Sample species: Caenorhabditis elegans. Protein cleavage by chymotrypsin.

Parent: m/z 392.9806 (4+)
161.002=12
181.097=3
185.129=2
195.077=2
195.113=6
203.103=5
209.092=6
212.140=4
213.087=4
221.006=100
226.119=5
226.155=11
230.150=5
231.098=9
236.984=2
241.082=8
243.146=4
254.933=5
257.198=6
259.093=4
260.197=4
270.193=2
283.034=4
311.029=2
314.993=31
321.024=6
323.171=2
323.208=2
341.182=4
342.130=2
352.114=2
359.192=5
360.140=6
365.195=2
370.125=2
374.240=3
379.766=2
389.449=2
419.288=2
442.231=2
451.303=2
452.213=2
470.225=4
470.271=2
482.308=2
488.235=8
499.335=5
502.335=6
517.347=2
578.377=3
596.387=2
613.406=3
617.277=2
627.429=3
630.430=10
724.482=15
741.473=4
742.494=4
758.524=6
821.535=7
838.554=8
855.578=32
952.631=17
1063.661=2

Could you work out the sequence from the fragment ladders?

A precursor at m/z 392.9806 with charge 4+ means a neutral mass of 1567.893 Da.

Series: y; read from: C-terminus; start: water plus a proton (19.018):
y2 260.197: +241.179 = a gap that may be K + L/I (this step gives no order)
y3 374.240: +114.043 = N
y4 502.335: +128.095 = K
y5 630.430: +128.095 = K
y6 758.524: +128.094 = K
y7 855.578: +97.054 = P
y8 952.631: +97.053 = P
From: last y ion; to: whole peptide (MH+); difference: 616.27 = a stretch that the mass alone does not identify

In the b series, reading runs from the N-terminus and begins at a proton (1.007):
b2 230.150: +229.143 = a gap that may be K + T (this step gives no order)
b3 359.192: +129.042 = E
b4 488.235: +129.043 = E
b5 617.277: +129.042 = E

The steps fix {229.143}EEEPPKKKN{241.179}, where a mass stands for residues that they leave open.

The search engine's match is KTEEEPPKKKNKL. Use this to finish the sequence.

229.143 Da is KT, whose residues add up to 229.143.
241.179 Da is KL, whose residues add up to 241.179.
Its calculated mass is 1567.893 Da, and the precursor gives 1567.893.

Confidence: near certain
Identified fragments:
212.140 b_2-H2O
230.150 b_2
260.197 y_2
323.208 internal-PPK
341.182 b_3-H2O
342.130 internal-TEE-H2O
359.192 b_3
360.140 internal-TEE
374.240 y_3
379.766 y_6^2+
451.303 internal-PPKK
470.225 b_4-H2O
488.235 b_4
499.335 internal-KKKN
502.335 y_4
596.387 internal-PKKKN
613.406 y_5-NH3
617.277 b_5
630.430 y_5
724.482 internal-PKKKNK
758.524 y_6
838.554 y_7-NH3
855.578 y_7
952.631 y_8
1063.661 y_9-H2O